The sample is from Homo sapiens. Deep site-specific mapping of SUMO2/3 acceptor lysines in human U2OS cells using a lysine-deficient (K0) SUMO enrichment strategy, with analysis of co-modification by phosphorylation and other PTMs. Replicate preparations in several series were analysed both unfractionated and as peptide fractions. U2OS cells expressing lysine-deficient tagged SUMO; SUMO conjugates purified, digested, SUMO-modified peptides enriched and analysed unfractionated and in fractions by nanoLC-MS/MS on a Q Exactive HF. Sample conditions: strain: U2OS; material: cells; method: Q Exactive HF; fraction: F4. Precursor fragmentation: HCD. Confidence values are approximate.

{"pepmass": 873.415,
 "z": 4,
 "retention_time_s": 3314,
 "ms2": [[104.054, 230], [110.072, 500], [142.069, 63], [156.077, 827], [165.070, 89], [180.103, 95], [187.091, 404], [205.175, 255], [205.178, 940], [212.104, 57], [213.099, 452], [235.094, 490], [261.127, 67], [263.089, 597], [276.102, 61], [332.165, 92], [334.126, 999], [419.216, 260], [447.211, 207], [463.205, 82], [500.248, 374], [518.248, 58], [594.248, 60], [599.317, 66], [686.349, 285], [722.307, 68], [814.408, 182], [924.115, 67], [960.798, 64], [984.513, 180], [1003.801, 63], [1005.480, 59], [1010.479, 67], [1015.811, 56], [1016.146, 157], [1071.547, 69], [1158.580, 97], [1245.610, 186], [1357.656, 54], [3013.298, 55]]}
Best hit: MMALM[Oxidation]QGGSTGSLSLHNTFQHSSSGLQSVSSLGH [very likely]
Mods: oxidation on M5
Calculated mass: 3489.6075 Da
Share of listed intensity explained: 72%
Cleavages seen: 16 of 33
Species: Homo sapiens
Observed mass: 3489.631 Da
Stretches of unproven order: G7-L15, H16-H21, G25-L26, S30-L32
Peak assignments:
ion	m/z
imm. M	104.054
imm. H	110.072
y1+	156.077
y2+	213.099
a2+	235.094
int. LM[Oxidation]	261.127
b2+	263.089
int. M[Oxidation]Q	276.102
int. ALM[Oxidation]	332.165
b3+	334.126
a4+	419.216
b4+	447.211
int. MALM[Oxidation]	463.205
y5+	500.248
b5+	594.248
y6+	599.317
y7+	686.349
b6+	722.307
y8+	814.408
y10+	984.513
y19++	1005.480
y11+	1071.547
y12+	1158.580
y13+	1245.610